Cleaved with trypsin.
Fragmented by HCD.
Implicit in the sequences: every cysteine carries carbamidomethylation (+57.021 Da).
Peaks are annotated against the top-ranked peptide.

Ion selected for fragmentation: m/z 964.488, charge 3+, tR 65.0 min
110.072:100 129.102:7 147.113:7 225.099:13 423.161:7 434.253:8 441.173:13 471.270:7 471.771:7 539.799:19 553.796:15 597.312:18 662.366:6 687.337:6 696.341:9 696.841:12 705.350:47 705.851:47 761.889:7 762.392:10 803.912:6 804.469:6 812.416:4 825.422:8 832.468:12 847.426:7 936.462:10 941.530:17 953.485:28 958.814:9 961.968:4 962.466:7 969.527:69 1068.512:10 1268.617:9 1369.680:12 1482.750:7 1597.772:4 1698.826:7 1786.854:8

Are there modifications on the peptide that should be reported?
No, nothing to report.

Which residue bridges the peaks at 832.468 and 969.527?
It works out to 137.059, which fits histidine (H) (residue mass 137.059).

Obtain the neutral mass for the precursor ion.
It comes to 2890.442 Da, via (m/z − 1.00728) × 3.

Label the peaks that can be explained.
147.113 -> y1 +K, 434.253 -> y3 +RM, 662.366 -> y5 +VE, 825.422 -> y6 +Y, 953.485 -> y7 +Q, 1068.512 -> y8 +D, 1268.617 -> y10 +SL, 1369.680 -> y11 +T, 1482.750 -> y12 +I, 1597.772 -> y13 +D, 1698.826 -> y14 +T, 961.968 -> y16++ +HS, 832.468 -> b7, 969.527 -> b8 +H, 553.796 -> b9++ +H, 597.312 -> b10++ +S, 705.350 -> b12++ +TD, 761.889 -> b13++ +I, 812.416 -> b14++ +T, 129.102 -> y1-H2O, 936.462 -> y7-NH3, 696.341 -> b12-H2O++, 696.841 -> b12-NH3++, 847.426 -> b15-NH3++, 804.469 -> a7, 941.530 -> a8, 958.814 -> prec-NH3+++, 225.099 -> SH internal, 441.173 -> HSTD internal, 110.072 -> immonium H, 705.851 -> b12++ iso1, 762.392 -> b13++ iso1, 962.466 -> y16++ iso1

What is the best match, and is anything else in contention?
{"LLRFQSSHHSTDITSLDQYVERMK": 0.99}

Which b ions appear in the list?
b7, b8, b9, b10, b12, b13 and b14.